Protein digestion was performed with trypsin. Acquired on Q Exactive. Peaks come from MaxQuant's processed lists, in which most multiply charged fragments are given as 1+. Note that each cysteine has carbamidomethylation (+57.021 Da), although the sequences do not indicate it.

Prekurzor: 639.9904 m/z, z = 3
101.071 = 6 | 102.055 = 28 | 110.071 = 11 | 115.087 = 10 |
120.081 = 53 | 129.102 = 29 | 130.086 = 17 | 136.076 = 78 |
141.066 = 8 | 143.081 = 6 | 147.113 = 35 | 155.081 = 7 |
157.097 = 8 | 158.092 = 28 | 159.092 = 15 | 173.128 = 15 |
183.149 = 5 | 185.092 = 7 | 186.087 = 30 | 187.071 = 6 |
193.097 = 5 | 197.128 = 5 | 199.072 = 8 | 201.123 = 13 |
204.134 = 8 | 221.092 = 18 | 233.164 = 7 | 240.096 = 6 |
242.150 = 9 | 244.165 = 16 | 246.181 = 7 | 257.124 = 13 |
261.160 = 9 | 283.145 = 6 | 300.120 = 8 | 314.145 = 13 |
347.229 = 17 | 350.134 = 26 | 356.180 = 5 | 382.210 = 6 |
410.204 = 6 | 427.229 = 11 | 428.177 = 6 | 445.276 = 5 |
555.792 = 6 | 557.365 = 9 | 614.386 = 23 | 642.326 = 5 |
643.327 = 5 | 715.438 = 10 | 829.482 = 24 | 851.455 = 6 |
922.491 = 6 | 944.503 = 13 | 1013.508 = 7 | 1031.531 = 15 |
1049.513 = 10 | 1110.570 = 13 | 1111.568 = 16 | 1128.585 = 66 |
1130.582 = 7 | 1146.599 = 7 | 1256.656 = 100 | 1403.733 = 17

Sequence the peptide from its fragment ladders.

Precursor m/z 639.9904 at 3+ works out to 1916.949 Da neutral mass.

The y-ion series, read from the C-terminus, with a start of 19.018 (water plus a proton):
y1 147.113: +128.095 = K
y2 246.181: +99.068 = V
y3 347.229: +101.048 = T
y5 557.365: +210.136 = possibly L/I + P
y6 614.386: +57.021 = G
y7 715.438: +101.052 = T
y8 829.482: +114.044 = N
y9 944.503: +115.021 = D
y10 1031.531: +87.028 = S
y11 1128.585: +97.054 = P
MH+ - last y ion: 789.37 = a gap, left open

Series: b; read from: N-terminus; start: a proton (1.007):
b2 186.087: +185.080 = possibly A + N, or G + Q
b3 257.124: +71.037 = A
b4 314.145: +57.021 = G
b5 427.229: +113.084 = L/I

Between the cleavages of b 427.229 and y 1128.585, by the precursor mass: 363.15 = a gap, left open

Combined: (185.080 Da)AGL(363.15 Da)PSDNTG(210.136 Da)TVK. These steps give only the mass of each gap. Leu and Ile weigh the same, so both are written L.

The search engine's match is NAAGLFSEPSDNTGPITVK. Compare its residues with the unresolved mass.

The gap of 185.080 is NA, calculated 185.080.
The gap of 363.15 is FSE, calculated 363.143.
The gap of 210.136 is PI, calculated 210.137.
Peptide mass: 1916.948 Da (calculated).

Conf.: 99%
What each peak is: y1 at 147.113, y2 at 246.181, y3 at 347.229, y5 at 557.365, y6 at 614.386, y7 at 715.438, y8 at 829.482, y9 at 944.503, y10 at 1031.531, y11 at 1128.585, b2 at 186.087, b3 at 257.124, b4 at 314.145, b5 at 427.229, y1-H2O at 129.102, y1-NH3 at 130.086, y11-H2O at 1110.570, y11-NH3 at 1111.568, y11-H2O++ at 555.792, b3-NH3 at 240.096, b5-NH3 at 410.204, a2 at 158.092, internal-AA-CO at 115.087, internal-AA at 143.081, internal-GP at 155.081, internal-PS-CO at 157.097, internal-TV-CO at 173.128, internal-PS at 185.092, internal-TV at 201.123, internal-LF-CO at 233.164, internal-AGL at 242.150, internal-LF at 261.160, internal-PSD at 300.120, imm(E) at 102.055, imm(F) at 120.081